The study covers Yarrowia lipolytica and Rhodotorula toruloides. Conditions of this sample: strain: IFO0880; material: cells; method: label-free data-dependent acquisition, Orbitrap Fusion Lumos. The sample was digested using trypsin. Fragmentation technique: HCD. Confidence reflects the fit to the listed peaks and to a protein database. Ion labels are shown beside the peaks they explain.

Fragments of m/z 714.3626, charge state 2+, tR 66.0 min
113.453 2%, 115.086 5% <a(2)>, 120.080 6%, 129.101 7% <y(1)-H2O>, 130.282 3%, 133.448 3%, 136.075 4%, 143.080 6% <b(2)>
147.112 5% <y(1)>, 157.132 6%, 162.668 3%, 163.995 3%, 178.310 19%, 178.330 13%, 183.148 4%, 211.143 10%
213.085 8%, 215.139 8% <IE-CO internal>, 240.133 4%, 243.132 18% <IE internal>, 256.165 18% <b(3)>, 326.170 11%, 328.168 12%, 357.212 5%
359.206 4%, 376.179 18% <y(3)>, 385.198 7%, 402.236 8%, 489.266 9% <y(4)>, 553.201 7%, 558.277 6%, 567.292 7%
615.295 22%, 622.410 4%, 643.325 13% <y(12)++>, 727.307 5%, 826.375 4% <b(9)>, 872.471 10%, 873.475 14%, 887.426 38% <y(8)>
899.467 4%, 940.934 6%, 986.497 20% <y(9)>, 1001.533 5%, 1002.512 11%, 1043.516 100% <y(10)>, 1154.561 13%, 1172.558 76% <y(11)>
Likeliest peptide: AAIEGVN[Ammonia-loss]GMLLNDK
P(correct): 70%
Also possible: another sequence or form (prob. 30%)